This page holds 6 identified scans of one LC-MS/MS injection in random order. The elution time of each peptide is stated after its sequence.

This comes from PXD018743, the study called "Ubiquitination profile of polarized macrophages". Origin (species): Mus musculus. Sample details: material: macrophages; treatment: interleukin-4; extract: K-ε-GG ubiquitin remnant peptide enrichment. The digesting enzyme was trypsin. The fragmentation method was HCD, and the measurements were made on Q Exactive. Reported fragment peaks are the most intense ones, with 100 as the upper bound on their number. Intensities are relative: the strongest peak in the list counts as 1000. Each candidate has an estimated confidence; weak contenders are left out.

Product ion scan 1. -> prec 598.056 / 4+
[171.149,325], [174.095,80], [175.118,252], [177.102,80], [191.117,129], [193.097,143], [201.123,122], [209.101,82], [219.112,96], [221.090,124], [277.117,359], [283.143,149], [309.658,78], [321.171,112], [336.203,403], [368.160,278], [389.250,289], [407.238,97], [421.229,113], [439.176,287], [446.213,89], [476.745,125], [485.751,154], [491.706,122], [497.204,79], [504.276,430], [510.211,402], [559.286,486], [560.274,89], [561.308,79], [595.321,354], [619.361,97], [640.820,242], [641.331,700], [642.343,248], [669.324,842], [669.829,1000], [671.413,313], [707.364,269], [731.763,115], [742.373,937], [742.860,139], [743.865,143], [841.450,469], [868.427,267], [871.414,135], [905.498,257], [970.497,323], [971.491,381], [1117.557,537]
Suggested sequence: VVHAK(gg)GAGAFGYFEVTHDITR
Match probability: 99%
Also possible: n/a
Ion assignments: y(1) at 175.118, y(3) at 389.250, y(4) at 504.276, y(5) at 641.331, y(5)(2+) at 321.171, y(6) at 742.373, y(7) at 841.450, y(7)(2+) at 421.229, y(8) at 970.497, y(8)(2+) at 485.751, y(9) at 1117.557, y(9)(2+) at 559.286, y(10)(2+) at 640.820, y(11)(2+) at 669.324, y(12)(2+) at 742.860, b(3) at 336.203, b(4) at 407.238, b(9) at 905.498, y(8)-18(2+) at 476.745, a(2) at 171.149, int AF-28 at 191.117, int GY-28 at 193.097, int VT at 201.123, int HA at 209.101, int AF at 219.112, int GY at 221.090, int FE at 277.117, int FGY at 368.160, int GYFE at 497.204, y(11)(2+) M+1 at 669.829
tR = 54.0 min

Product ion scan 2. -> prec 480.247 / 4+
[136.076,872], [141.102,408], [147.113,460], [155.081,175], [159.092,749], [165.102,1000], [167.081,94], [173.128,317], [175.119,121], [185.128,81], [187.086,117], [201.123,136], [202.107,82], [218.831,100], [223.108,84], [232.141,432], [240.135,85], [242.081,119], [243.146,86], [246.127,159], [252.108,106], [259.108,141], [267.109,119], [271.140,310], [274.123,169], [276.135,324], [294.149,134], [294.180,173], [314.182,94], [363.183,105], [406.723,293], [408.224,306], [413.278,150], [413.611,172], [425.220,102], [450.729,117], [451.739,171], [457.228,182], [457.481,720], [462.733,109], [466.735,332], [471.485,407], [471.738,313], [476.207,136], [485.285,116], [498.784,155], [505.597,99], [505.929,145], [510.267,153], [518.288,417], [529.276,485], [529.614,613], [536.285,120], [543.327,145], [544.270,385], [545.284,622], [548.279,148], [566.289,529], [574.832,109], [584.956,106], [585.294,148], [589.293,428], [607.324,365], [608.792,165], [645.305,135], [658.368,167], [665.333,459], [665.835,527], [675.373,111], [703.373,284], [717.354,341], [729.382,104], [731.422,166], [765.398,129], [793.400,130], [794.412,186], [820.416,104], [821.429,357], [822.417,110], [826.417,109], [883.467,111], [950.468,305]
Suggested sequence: FQAK(gg)LEHEYIHNFK
Match probability: 99%
Also possible: n/a
Ion assignments: y(1) at 147.113, y(2) at 294.180, y(3) at 408.224, y(4) at 545.284, y(5) at 658.368, y(6) at 821.429, y(7) at 950.468, y(8)(2+) at 544.270, y(8)(3+) at 363.183, y(9)(2+) at 608.792, y(10)(2+) at 665.333, y(12)(3+) at 548.279, b(2) at 276.135, y(7)-18(2+) at 466.735, b(2)-17 at 259.108, imm(Y) at 136.076, y(10)(2+) M+1 at 665.835
tR = 43.6 min

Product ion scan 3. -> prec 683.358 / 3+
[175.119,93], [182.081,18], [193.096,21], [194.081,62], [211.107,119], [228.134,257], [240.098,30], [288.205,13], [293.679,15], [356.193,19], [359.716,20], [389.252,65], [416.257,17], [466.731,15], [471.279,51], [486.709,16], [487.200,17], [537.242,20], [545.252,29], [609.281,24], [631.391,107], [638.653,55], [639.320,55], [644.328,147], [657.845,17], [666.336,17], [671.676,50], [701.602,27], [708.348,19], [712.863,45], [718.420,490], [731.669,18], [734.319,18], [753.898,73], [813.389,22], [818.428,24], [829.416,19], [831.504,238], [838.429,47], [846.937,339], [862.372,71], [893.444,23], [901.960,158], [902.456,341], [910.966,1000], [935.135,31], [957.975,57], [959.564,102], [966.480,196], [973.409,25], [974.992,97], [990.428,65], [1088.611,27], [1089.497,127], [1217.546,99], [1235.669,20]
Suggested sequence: VQQGERDFEQISK(gg)TIR
Match probability: 99%
Also possible: n/a
Ion assignments: y(1) at 175.119, y(2) at 288.205, y(3) at 389.252, y(4) at 631.391, y(5) at 718.420, y(5)(2+) at 359.716, y(6) at 831.504, y(6)(2+) at 416.257, y(7) at 959.564, y(8) at 1088.611, y(9) at 1235.669, y(11)(2+) at 753.898, y(12)(2+) at 818.428, y(13)(2+) at 846.937, y(14)(2+) at 910.966, y(15)(2+) at 974.992, b(2) at 228.134, b(3) at 356.193, b(7) at 813.389, b(9) at 1089.497, b(9)(2+) at 545.252, b(10) at 1217.546, b(10)(2+) at 609.281, y(7)-18(2+) at 471.279, y(13)-17(2+) at 838.429, y(14)-18(2+) at 901.960, y(14)-17(2+) at 902.456, y(15)-17(2+) at 966.480, b(2)-17 at 211.107
tR = 47.3 min

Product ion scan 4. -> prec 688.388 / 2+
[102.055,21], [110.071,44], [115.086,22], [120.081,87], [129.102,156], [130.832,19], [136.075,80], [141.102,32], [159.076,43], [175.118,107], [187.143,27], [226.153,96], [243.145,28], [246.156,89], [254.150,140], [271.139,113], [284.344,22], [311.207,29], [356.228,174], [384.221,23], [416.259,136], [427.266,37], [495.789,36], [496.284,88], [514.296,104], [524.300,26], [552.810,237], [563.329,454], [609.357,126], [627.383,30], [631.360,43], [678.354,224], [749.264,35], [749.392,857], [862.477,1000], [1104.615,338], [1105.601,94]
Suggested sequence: GTIK(gg)LADFGLAR
Match probability: 99%
Also possible: n/a
Ion assignments: y(1) at 175.118, y(2) at 246.156, y(4) at 416.259, y(5) at 563.329, y(6) at 678.354, y(7) at 749.392, y(8) at 862.477, y(9) at 1104.615, y(9)(2+) at 552.810, y(10)(2+) at 609.357, b(2) at 159.076, b(4) at 514.296, b(5) at 627.383, b(3)-18 at 254.150, b(4)-18 at 496.284, int IK(gg) at 356.228, int K(gg)LA at 427.266, imm(F) at 120.081
tR = 60.5 min

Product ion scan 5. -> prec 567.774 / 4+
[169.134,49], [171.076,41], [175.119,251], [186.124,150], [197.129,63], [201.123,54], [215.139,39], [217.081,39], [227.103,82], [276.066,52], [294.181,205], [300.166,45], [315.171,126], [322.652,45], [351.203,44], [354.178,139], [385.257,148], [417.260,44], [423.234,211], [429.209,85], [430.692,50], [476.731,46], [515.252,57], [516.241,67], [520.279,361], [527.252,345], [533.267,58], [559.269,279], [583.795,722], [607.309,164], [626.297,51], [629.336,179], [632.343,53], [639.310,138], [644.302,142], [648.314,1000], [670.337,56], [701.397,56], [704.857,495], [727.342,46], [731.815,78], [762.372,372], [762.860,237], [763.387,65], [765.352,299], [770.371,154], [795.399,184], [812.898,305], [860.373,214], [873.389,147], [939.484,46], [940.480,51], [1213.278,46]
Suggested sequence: K(gg)GESQTDIEITREEDFTR
Match probability: 99%
Also possible: n/a
Ion assignments: y(1) at 175.119, y(3) at 423.234, y(7)(2+) at 476.731, y(8)(2+) at 527.252, y(9)(2+) at 583.795, y(10)(2+) at 648.314, y(11)(2+) at 704.857, y(12)(2+) at 762.372, y(13)(2+) at 812.898, b(2) at 300.166, b(3) at 429.209, b(4) at 516.241, b(5) at 644.302, b(5)(2+) at 322.652, b(7) at 860.373, b(7)(2+) at 430.692, y(10)-18(2+) at 639.310, b(5)-18 at 626.297, b(6)-18 at 727.342, int IT-18 at 197.129, int IT at 215.139, int ES at 217.081
tR = 44.4 min

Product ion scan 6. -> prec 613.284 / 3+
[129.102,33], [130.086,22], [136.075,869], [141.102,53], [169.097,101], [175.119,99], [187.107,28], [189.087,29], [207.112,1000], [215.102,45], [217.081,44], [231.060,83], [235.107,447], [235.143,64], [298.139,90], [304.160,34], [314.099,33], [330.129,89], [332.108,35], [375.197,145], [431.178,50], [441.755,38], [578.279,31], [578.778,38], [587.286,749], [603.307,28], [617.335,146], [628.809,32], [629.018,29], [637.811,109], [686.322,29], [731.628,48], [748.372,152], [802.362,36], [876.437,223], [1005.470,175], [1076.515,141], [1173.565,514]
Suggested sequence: AYVDDTPAEQMK(gg)AER
Match probability: 99%
Also possible: n/a
Ion assignments: y(1) at 175.119, y(2) at 304.160, y(3) at 375.197, y(4) at 617.335, y(5) at 748.372, y(6) at 876.437, y(7) at 1005.470, y(8) at 1076.515, y(9) at 1173.565, y(9)(2+) at 587.286, y(10)(2+) at 637.811, y(13)(2+) at 802.362, b(2) at 235.107, y(9)-18(2+) at 578.279, y(9)-17(2+) at 578.778, y(10)-18(2+) at 628.809, y(11)-18(2+) at 686.322, a(2) at 207.112, int PA-28 at 141.102, int PA at 169.097, int VD-28 at 187.107, int DT-28 at 189.087, int VD at 215.102, int DT at 217.081, int DD at 231.060, int PAE at 298.139, int DDT-18 at 314.099, int VDD at 330.129, int DDT at 332.108, int VDDT at 431.178, imm(Y) at 136.075
tR = 39.7 min